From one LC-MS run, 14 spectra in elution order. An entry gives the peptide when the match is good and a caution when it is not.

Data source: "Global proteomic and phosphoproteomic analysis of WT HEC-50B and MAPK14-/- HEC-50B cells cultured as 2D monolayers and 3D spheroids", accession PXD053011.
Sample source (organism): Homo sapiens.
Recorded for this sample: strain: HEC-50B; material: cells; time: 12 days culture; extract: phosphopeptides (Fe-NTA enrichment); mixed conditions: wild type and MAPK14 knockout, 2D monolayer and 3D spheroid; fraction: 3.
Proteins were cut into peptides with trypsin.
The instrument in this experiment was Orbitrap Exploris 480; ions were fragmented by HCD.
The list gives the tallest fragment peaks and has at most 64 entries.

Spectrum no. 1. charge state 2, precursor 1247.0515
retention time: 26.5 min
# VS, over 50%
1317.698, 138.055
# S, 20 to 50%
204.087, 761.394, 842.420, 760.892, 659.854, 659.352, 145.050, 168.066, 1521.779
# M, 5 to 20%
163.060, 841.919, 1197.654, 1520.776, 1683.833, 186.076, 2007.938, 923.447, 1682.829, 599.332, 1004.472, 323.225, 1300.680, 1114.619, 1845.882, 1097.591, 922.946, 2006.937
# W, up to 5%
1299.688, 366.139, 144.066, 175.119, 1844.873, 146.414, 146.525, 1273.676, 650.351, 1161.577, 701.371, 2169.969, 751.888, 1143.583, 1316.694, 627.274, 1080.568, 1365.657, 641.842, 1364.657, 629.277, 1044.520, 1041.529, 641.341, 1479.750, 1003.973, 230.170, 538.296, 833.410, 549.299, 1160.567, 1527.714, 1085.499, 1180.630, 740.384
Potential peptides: {"[TMTpro]-GTN[Glycan:HexNAc2Hex6]YTVR": "90%"}
PTMs: a TMTpro tag on the N-terminus and an N-glycan of composition HexNAc2Hex6 on N3; Chemical formula: C94[13C]7H166N14[15N]2O55; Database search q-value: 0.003; Protein match: Laminin subunit beta-1 (LAMB1, P07942); Protein positions: 675-681; Organism: Homo sapiens; Observed mass: 2492.088 Da
Explained peaks: 1317.698 -> Y1+; 138.055 -> oxonium HexNAc fragment; 204.087 -> oxonium HexNAc; 761.394 -> Y2++ M+1; 842.420 -> Y3++ M+1; 760.892 -> Y2++; 659.854 -> Y1++ M+1; 659.352 -> Y1++; 168.066 -> oxonium HexNAc-2H2O; 1521.779 -> Y2+ M+1; 841.919 -> Y3++; 1520.776 -> Y2+; 1683.833 -> Y3+ M+1; 186.076 -> oxonium HexNAc-H2O; 923.447 -> Y4++ M+1; 1682.829 -> Y3+; 1114.619 -> Y0+; 1845.882 -> Y4+ M+1; 922.946 -> Y4++; 2006.937 -> Y5+; 366.139 -> oxonium HexHexNAc; 144.066 -> oxonium HexNAc fragment; 175.119 -> y1+; 1844.873 -> Y4+; 1003.973 -> Y5++; 538.296 -> y4+; 740.384 -> b4+

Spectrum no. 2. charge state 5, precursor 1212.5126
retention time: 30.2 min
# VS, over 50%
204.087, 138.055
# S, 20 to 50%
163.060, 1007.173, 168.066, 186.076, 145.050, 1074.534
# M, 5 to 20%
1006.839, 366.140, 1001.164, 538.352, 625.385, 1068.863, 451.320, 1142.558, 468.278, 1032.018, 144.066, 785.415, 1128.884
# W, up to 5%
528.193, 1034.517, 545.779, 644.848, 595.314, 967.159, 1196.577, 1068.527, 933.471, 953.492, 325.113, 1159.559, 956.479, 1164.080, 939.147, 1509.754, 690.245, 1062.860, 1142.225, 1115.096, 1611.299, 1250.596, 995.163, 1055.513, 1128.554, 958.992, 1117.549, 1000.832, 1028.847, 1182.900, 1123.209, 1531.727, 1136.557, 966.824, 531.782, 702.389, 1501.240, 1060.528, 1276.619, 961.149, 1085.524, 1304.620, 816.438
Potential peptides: {"[TMTpro]-YPHNHHVVNNTLEGNC[Carbamidomethyl]SSK[TMTpro] plus an N-glycan near 3243 Da; its composition is open": "90%"}
Observed mass: 6057.527 Da
Explained peaks: 204.087 -> oxonium HexNAc; 138.055 -> oxonium HexNAc fragment; 1007.173 -> Y1+++ M+1; 168.066 -> oxonium HexNAc-2H2O; 186.076 -> oxonium HexNAc-H2O; 1074.534 -> Y2+++; 1006.839 -> Y1+++; 366.140 -> oxonium HexHexNAc; 538.352 -> y2+; 625.385 -> y3+; 451.320 -> y1+; 468.278 -> b1+; 144.066 -> oxonium HexNAc fragment; 785.415 -> y4+; 1128.884 -> Y3+++ M+1; 528.193 -> oxonium Hex2HexNAc; 545.779 -> b6++; 644.848 -> b8++; 595.314 -> b7++; 953.492 -> b5+; 956.479 -> y6+; 939.147 -> Y0+++; 1611.299 -> Y2++; 1128.554 -> Y3+++; 958.992 -> b14++; 1117.549 -> y17-NH3++; 1123.209 -> Y2+Fuc+++; 702.389 -> b3+; 1085.524 -> y7+; 816.438 -> b4+

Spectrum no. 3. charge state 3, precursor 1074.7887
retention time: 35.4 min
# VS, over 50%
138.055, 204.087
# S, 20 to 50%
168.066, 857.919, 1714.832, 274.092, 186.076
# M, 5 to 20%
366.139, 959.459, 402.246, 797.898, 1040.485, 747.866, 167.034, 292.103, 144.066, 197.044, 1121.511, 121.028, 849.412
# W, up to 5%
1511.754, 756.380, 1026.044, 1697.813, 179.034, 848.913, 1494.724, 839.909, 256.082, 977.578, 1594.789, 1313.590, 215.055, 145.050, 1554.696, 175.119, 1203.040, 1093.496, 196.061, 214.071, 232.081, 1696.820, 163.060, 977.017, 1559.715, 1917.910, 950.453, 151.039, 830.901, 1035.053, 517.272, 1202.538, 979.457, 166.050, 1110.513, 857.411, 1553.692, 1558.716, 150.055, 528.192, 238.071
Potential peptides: {"[TMTpro]-N[Glycan:HexNAc3Hex5NeuAc1]NSNNFDLNR": "90%"}
PTMs: a TMTpro tag on the N-terminus and an N-glycan of composition HexNAc3Hex5NeuAc1 on N1; Chemical formula: C121[13C]7H205N23[15N]2O70; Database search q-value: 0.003; Protein match: Carboxypeptidase D (CPD, O75976); Protein positions: 626-635; Organism: Homo sapiens; Observed mass: 3221.344 Da
Explained peaks: 138.055 -> oxonium HexNAc fragment; 204.087 -> oxonium HexNAc; 168.066 -> oxonium HexNAc-2H2O; 857.919 -> Y1++; 1714.832 -> Y1+; 274.092 -> oxonium NeuAc-H2O; 186.076 -> oxonium HexNAc-H2O; 366.139 -> oxonium HexHexNAc; 959.459 -> Y2++; 402.246 -> y3+; 1040.485 -> Y3++; 292.103 -> oxonium NeuAc; 144.066 -> oxonium HexNAc fragment; 1121.511 -> Y4++; 1511.754 -> Y0+; 756.380 -> Y0++; 175.119 -> y1+; 1203.040 -> Y5++ M+1; 1093.496 -> y9+; 1917.910 -> Y2+; 517.272 -> y4+; 1202.538 -> Y5++; 979.457 -> y8+; 1110.513 -> b7+; 528.192 -> oxonium Hex2HexNAc

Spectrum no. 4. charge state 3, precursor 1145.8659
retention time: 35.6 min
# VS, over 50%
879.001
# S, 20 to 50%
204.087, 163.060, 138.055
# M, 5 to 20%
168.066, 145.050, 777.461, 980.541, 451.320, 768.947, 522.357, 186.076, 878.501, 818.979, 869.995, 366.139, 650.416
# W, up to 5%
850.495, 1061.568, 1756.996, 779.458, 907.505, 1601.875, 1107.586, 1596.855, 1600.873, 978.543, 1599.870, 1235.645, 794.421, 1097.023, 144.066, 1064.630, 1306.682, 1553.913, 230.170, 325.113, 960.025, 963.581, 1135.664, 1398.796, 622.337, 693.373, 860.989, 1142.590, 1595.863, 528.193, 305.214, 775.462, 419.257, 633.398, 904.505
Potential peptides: {"[TMTpro]-NATLAEQAK[TMTpro], glycosylated (about 1882 Da of glycan, composition uncertain)": "90%"}
Observed mass: 3434.576 Da
Explained peaks: 879.001 -> Y1++; 204.087 -> oxonium HexNAc; 138.055 -> oxonium HexNAc fragment; 168.066 -> oxonium HexNAc-2H2O; 777.461 -> Y0++; 980.541 -> Y2++; 451.320 -> y1+; 522.357 -> y2+; 186.076 -> oxonium HexNAc-H2O; 366.139 -> oxonium HexHexNAc; 650.416 -> y3+; 850.495 -> y5+; 1061.568 -> Y3++; 1756.996 -> Y1+; 779.458 -> y4+; 144.066 -> oxonium HexNAc fragment; 1064.630 -> y7+; 1553.913 -> Y0+; 963.581 -> y6+; 1135.664 -> y8+; 1142.590 -> Y4++; 528.193 -> oxonium Hex2HexNAc; 305.214 -> whole tag; 775.462 -> b5+; 419.257 -> b1+; 904.505 -> b6+

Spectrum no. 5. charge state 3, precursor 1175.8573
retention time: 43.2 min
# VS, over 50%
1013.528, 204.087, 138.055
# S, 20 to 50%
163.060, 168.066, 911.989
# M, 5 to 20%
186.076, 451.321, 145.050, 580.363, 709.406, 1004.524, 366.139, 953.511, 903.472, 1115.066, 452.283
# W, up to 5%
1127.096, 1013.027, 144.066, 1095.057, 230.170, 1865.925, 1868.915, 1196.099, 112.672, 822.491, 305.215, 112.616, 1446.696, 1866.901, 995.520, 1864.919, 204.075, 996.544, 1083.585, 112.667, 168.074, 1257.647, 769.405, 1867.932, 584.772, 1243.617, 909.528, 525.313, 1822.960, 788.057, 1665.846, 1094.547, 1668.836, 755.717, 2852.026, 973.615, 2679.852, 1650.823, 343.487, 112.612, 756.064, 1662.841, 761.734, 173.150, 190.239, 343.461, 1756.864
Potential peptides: {"[TMTpro]-FN[Glycan:HexNAc2Hex8]SSSSSLEEK[TMTpro]": "90%"}
PTMs: a TMTpro tag on the N-terminus, an N-glycan of composition HexNAc2Hex8 on N2 and a TMTpro tag on K11; Chemical formula: C130[13C]14H235N17[15N]4O78; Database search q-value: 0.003; Protein match: Nucleotide exchange factor SIL1 (SIL1, Q9H173); Protein positions: 192-202; Organism: Homo sapiens; Observed mass: 3524.550 Da
Explained peaks: 1013.528 -> Y1++; 204.087 -> oxonium HexNAc; 138.055 -> oxonium HexNAc fragment; 168.066 -> oxonium HexNAc-2H2O; 911.989 -> Y0++; 186.076 -> oxonium HexNAc-H2O; 451.321 -> y1+; 580.363 -> y2+; 709.406 -> y3+; 366.139 -> oxonium HexHexNAc; 1115.066 -> Y2++; 452.283 -> b1+; 144.066 -> oxonium HexNAc fragment; 1196.099 -> Y3++; 822.491 -> y4+; 305.215 -> whole tag; 1083.585 -> y7+; 1257.647 -> y9+; 1243.617 -> b9+; 909.528 -> y5+; 1822.960 -> Y0+

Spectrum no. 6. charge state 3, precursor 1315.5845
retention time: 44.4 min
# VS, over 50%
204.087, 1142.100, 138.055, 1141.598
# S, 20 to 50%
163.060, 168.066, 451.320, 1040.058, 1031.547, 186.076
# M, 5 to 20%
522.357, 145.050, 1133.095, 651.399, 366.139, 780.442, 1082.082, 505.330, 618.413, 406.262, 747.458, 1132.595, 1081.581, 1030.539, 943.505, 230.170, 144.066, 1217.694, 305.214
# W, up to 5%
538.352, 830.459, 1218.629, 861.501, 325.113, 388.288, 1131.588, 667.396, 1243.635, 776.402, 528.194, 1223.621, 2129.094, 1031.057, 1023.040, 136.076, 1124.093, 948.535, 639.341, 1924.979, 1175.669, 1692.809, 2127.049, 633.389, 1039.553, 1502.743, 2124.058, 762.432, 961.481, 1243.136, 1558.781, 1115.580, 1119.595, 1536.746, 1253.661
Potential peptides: {"[TMTpro]-TVLEN[Glycan:HexNAc2Hex9]STSYEEAK[TMTpro] via the M+1 peak": "90%"}
PTMs: a TMTpro tag on the N-terminus, an N-glycan of composition HexNAc2Hex9 on N5 and a TMTpro tag on K13; Chemical formula: C148[13C]14H265N19[15N]4O87; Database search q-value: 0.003; Protein match: Acid ceramidase (ASAH1, Q13510); Protein positions: 255-267; Organism: Homo sapiens; Observed mass: 3943.732 Da (M+1 peak)
Explained peaks: 204.087 -> oxonium HexNAc; 1142.100 -> Y1++ M+1; 138.055 -> oxonium HexNAc fragment; 1141.598 -> Y1++; 168.066 -> oxonium HexNAc-2H2O; 451.320 -> y1+; 1040.058 -> Y0++; 1031.547 -> y6+ M+1; 186.076 -> oxonium HexNAc-H2O; 522.357 -> y2+; 651.399 -> y3+; 366.139 -> oxonium HexHexNAc; 780.442 -> y4+; 505.330 -> b2+; 618.413 -> b3+; 406.262 -> b1+; 747.458 -> b4+; 1132.595 -> y7+ M+1; 1030.539 -> y6+; 943.505 -> y5+; 144.066 -> oxonium HexNAc fragment; 305.214 -> whole tag; 861.501 -> b5+; 1131.588 -> y7+; 1243.635 -> Y2++ M+1; 528.194 -> oxonium Hex2HexNAc; 136.076 -> imm(Y); 948.535 -> b6+; 633.389 -> y3-H2O+; 762.432 -> y4-H2O+; 1243.136 -> Y2++; 1119.595 -> b8-NH3+

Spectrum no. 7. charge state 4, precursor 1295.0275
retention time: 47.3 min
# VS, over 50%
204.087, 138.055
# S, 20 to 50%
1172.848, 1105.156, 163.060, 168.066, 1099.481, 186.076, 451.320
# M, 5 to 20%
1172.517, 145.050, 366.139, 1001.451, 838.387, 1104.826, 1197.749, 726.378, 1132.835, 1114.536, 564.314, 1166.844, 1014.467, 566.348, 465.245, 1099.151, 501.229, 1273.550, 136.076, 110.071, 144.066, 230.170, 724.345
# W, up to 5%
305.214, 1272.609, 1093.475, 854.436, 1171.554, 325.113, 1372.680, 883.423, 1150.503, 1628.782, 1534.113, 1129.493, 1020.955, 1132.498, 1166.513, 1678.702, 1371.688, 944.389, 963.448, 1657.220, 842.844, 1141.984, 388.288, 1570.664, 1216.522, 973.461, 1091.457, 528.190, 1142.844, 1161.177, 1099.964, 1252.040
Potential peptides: {"[TMTpro]-C[Carbamidomethyl]VC[Carbamidomethyl]NYLGTVQEHC[Carbamidomethyl]N[Glycan:HexNAc2Hex9]GSDC[Carbamidomethyl]QC[Carbamidomethyl]DK[TMTpro]": "90%"}
PTMs: a TMTpro tag on the N-terminus, carbamidomethylation on C1, carbamidomethylation on C3, carbamidomethylation on C13, an N-glycan of composition HexNAc2Hex9 on N14, carbamidomethylation on C18, carbamidomethylation on C20 and a TMTpro tag on K22; Chemical formula: C190[13C]14H328N38[15N]4O102S5; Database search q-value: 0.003; Protein match: Laminin subunit beta-1 (LAMB1, P07942); Protein positions: 1028-1049; Organism: Homo sapiens; Observed mass: 5176.081 Da
Explained peaks: 204.087 -> oxonium HexNAc; 138.055 -> oxonium HexNAc fragment; 1172.848 -> Y1+++ M+1; 1105.156 -> Y0+++ M+1; 168.066 -> oxonium HexNAc-2H2O; 186.076 -> oxonium HexNAc-H2O; 451.320 -> y1+; 1172.517 -> Y1+++; 366.139 -> oxonium HexHexNAc; 1001.451 -> b5+; 838.387 -> b4+; 1104.826 -> Y0+++; 726.378 -> y3+; 1114.536 -> b6+; 564.314 -> b2+; 1014.467 -> y5+; 566.348 -> y2+; 465.245 -> b1+; 1273.550 -> y8+; 136.076 -> imm(Y); 110.071 -> imm(H); 144.066 -> oxonium HexNAc fragment; 724.345 -> b3+; 305.214 -> whole tag; 1272.609 -> b8+; 854.436 -> y4+; 1171.554 -> b7+; 883.423 -> b12++; 1628.782 -> b11+; 1129.493 -> y6+; 842.844 -> y11++; 1216.522 -> y7+; 973.461 -> a5+; 1091.457 -> y16-NH3++; 528.190 -> oxonium Hex2HexNAc; 1099.964 -> y16++

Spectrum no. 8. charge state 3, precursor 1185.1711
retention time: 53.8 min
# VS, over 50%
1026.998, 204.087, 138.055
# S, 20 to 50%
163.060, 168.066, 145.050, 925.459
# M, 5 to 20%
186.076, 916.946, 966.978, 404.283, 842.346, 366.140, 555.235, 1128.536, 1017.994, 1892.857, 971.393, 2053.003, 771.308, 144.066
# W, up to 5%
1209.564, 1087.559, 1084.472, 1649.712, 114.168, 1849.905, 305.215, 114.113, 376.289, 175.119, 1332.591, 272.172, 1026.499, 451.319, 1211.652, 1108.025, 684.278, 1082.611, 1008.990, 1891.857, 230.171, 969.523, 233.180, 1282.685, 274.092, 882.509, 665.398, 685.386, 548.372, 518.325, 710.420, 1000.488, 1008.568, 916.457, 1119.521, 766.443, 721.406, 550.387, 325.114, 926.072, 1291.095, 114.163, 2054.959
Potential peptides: {"[TMTpro]-VN[Glycan:HexNAc2Hex8]FTLEASEGC[Carbamidomethyl]YR via the M+1 peak": "90%"}
PTMs: a TMTpro tag on the N-terminus, an N-glycan of composition HexNAc2Hex8 on N2 and carbamidomethylation on C11; Chemical formula: C138[13C]7H231N21[15N]2O76S; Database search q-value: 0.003; Protein match: Nuclear pore membrane glycoprotein 210 (NUP210, Q8TEM1); Protein positions: 43-55; Organism: Homo sapiens; Observed mass: 3552.491 Da (M+1 peak)
Explained peaks: 1026.998 -> Y1++; 204.087 -> oxonium HexNAc; 138.055 -> oxonium HexNAc fragment; 168.066 -> oxonium HexNAc-2H2O; 925.459 -> Y0++; 186.076 -> oxonium HexNAc-H2O; 404.283 -> b1+; 842.346 -> y7+; 366.140 -> oxonium HexHexNAc; 555.235 -> y4+; 1128.536 -> Y2++; 971.393 -> y8+; 2053.003 -> Y1+; 771.308 -> y6+; 144.066 -> oxonium HexNAc fragment; 1209.564 -> Y3++; 1084.472 -> y9+; 1849.905 -> Y0+; 305.215 -> whole tag; 376.289 -> a1+; 175.119 -> y1+; 1332.591 -> y11+; 684.278 -> y5+; 665.398 -> b3+; 518.325 -> b2+; 1008.568 -> b6+; 766.443 -> b4+

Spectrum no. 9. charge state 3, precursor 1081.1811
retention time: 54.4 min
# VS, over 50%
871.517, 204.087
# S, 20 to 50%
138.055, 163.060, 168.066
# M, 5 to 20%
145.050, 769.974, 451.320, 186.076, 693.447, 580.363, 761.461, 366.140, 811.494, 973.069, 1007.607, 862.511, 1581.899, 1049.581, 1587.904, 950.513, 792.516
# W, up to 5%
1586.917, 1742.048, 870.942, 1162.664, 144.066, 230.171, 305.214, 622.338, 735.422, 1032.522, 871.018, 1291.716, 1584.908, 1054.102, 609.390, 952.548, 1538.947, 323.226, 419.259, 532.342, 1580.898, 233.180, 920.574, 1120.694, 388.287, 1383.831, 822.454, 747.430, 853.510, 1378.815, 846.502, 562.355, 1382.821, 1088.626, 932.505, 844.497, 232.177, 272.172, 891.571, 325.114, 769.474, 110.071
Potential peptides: {"[TMTpro]-N[Glycan:HexNAc2Hex8]ISQVLEK[TMTpro]": "90%"}
PTMs: a TMTpro tag on the N-terminus, an N-glycan of composition HexNAc2Hex8 on N1 and a TMTpro tag on K8; Chemical formula: C120[13C]14H227N15[15N]4O70; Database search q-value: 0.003; Protein match: Disintegrin and metalloproteinase domain-containing protein 10 (ADAM10, O14672); Protein positions: 439-446; Organism: Homo sapiens; Observed mass: 3240.521 Da
Explained peaks: 871.517 -> Y1++; 204.087 -> oxonium HexNAc; 138.055 -> oxonium HexNAc fragment; 168.066 -> oxonium HexNAc-2H2O; 769.974 -> Y0++; 451.320 -> y1+; 186.076 -> oxonium HexNAc-H2O; 693.447 -> y3+; 580.363 -> y2+; 366.140 -> oxonium HexHexNAc; 1007.607 -> y6+; 792.516 -> y4+; 144.066 -> oxonium HexNAc fragment; 305.214 -> whole tag; 1538.947 -> Y0+; 419.259 -> b1+; 532.342 -> b2+; 920.574 -> y5+; 1120.694 -> y7+; 747.430 -> b4+; 846.502 -> b5+; 562.355 -> y2-H2O+; 1088.626 -> b7+

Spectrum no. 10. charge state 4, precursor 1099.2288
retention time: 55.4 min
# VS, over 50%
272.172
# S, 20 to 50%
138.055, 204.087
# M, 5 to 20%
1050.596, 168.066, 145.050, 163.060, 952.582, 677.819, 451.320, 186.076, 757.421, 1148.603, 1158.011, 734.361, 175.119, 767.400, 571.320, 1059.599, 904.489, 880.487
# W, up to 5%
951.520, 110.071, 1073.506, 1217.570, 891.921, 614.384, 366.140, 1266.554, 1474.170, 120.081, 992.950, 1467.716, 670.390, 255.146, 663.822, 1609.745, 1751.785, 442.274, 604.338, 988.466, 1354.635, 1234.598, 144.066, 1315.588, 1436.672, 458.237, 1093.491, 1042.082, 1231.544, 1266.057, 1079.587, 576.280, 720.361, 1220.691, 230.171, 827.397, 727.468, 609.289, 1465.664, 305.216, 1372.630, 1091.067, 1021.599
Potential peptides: no peptide assigned
Observed mass: 4392.886 Da

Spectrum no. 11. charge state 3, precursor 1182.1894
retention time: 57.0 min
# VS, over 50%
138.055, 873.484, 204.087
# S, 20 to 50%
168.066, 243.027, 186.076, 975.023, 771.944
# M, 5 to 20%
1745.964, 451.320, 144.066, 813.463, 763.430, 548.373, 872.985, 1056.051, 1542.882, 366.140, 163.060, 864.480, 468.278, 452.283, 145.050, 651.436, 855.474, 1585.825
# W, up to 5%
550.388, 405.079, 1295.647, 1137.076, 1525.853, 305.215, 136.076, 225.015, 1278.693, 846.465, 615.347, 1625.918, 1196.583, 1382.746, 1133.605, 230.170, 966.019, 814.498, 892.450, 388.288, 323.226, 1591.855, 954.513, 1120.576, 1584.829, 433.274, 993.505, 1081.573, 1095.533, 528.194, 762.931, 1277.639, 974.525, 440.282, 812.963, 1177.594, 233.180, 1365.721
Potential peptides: {"[TMTpro]-YFNYTVK[TMTpro] with an N-glycan of about 2002 Da, composition not settled": "90%"}
Observed mass: 3543.546 Da
Explained peaks: 138.055 -> oxonium HexNAc fragment; 873.484 -> Y1++; 204.087 -> oxonium HexNAc; 168.066 -> oxonium HexNAc-2H2O; 186.076 -> oxonium HexNAc-H2O; 975.023 -> Y2++; 771.944 -> Y0++; 1745.964 -> Y1+; 451.320 -> y1+; 144.066 -> oxonium HexNAc fragment; 1056.051 -> Y3++; 1542.882 -> Y0+; 366.140 -> oxonium HexHexNAc; 468.278 -> b1+; 651.436 -> y3+; 550.388 -> y2+; 1137.076 -> Y4++; 305.215 -> whole tag; 136.076 -> imm(Y); 615.347 -> b2+; 814.498 -> y4+; 892.450 -> b4+; 993.505 -> b5+; 528.194 -> oxonium Hex2HexNAc; 440.282 -> a1+

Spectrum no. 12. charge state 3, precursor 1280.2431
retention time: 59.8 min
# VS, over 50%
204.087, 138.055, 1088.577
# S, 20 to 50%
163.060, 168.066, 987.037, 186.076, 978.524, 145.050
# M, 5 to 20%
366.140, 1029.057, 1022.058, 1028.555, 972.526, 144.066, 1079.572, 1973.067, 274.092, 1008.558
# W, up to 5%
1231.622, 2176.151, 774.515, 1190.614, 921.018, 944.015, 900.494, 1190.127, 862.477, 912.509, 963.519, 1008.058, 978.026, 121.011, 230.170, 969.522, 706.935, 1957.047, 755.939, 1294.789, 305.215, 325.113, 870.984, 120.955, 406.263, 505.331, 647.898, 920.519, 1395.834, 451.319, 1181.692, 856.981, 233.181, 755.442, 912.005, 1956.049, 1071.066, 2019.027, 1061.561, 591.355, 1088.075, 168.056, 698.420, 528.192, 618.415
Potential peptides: {"[TMTpro]-TVIRPFYLTNSSGVD carrying about 1865 Da of N-glycan of unsettled composition, taking the precursor as the M+1 isotope peak": "90%"}
Observed mass: 3837.707 Da
Explained peaks: 204.087 -> oxonium HexNAc; 138.055 -> oxonium HexNAc fragment; 1088.577 -> Y1++; 168.066 -> oxonium HexNAc-2H2O; 987.037 -> Y0++; 186.076 -> oxonium HexNAc-H2O; 366.140 -> oxonium HexHexNAc; 144.066 -> oxonium HexNAc fragment; 1973.067 -> Y0+; 2176.151 -> Y1+; 774.515 -> b4+; 921.018 -> b14++ M+1; 1190.127 -> Y2++; 862.477 -> b13-NH3++; 912.509 -> b14-NH3++ M+1; 755.939 -> b10++ M+1; 1294.789 -> b8+; 305.215 -> whole tag; 870.984 -> b13++; 406.263 -> b1+; 505.331 -> b2+; 647.898 -> b8++; 920.519 -> b14++; 1395.834 -> b9+; 1181.692 -> b7+; 755.442 -> b10++; 912.005 -> b14-NH3++; 591.355 -> b7++; 698.420 -> b9++; 528.192 -> oxonium Hex2HexNAc; 618.415 -> b3+

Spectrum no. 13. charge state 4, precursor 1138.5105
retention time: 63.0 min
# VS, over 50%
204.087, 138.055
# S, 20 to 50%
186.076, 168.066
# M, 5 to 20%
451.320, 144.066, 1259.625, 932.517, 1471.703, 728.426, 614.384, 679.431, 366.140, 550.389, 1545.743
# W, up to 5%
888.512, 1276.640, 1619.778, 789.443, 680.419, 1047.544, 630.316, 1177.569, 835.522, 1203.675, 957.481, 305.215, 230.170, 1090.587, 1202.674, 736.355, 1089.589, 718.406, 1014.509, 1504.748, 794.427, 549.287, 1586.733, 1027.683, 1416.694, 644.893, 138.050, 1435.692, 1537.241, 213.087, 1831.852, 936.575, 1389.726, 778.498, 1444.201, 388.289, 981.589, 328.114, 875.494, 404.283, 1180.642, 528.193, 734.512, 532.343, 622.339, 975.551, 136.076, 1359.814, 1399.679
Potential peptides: {"[TMTpro]-N[Glycan:HexNAc5Hex4]ATYGYVLDDPDPDDGFNYK[TMTpro]": "90%"}
PTMs: a TMTpro tag on the N-terminus, an N-glycan of composition HexNAc5Hex4 on N1 and a TMTpro tag on K20; Chemical formula: C182[13C]14H294N30[15N]4O88; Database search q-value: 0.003; Protein match: Calumenin (CALU, O43852); Protein positions: 131-150; Organism: Homo sapiens; Observed mass: 4550.013 Da
Explained peaks: 204.087 -> oxonium HexNAc; 138.055 -> oxonium HexNAc fragment; 186.076 -> oxonium HexNAc-H2O; 168.066 -> oxonium HexNAc-2H2O; 451.320 -> y1+; 144.066 -> oxonium HexNAc fragment; 1259.625 -> y8+; 932.517 -> y5+; 1471.703 -> y10+; 728.426 -> y3+; 614.384 -> y2+; 366.140 -> oxonium HexHexNAc; 1545.743 -> Y1++; 1047.544 -> y6+; 630.316 -> y8++; 305.215 -> whole tag; 736.355 -> y10++; 1586.733 -> y11+; 1416.694 -> b10+; 213.087 -> int(DP); 1444.201 -> Y0++; 328.114 -> int(DDP); 875.494 -> y4+; 528.193 -> oxonium Hex2HexNAc; 136.076 -> imm(Y); 1399.679 -> b10-NH3+

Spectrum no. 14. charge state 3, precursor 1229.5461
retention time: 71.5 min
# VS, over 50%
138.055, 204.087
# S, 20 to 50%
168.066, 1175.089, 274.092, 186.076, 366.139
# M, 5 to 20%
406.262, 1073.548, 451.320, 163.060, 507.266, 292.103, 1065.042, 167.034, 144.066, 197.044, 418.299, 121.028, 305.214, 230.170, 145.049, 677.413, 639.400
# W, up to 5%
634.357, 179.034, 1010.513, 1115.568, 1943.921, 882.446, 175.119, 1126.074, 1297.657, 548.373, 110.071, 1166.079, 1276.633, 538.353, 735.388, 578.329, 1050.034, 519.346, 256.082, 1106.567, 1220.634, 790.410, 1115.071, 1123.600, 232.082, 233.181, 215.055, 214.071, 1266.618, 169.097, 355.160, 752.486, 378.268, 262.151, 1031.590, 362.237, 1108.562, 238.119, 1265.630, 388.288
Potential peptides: {"[TMTpro]-TPMTNSSIQFLDNAFR carrying about 1541 Da of N-glycan of unsettled composition": "90%"}
Observed mass: 3685.616 Da
Explained peaks: 138.055 -> oxonium HexNAc fragment; 204.087 -> oxonium HexNAc; 168.066 -> oxonium HexNAc-2H2O; 1175.089 -> Y1++; 186.076 -> oxonium HexNAc-H2O; 366.139 -> oxonium HexHexNAc; 406.262 -> b1+; 1073.548 -> Y0++; 507.266 -> y4+; 144.066 -> oxonium HexNAc fragment; 305.214 -> whole tag; 634.357 -> b3+; 1010.513 -> y8+; 882.446 -> y7+; 175.119 -> y1+; 1297.657 -> y11+; 1276.633 -> Y2++; 735.388 -> y6+; 1106.567 -> y9-NH3+; 1123.600 -> y9+; 378.268 -> a1+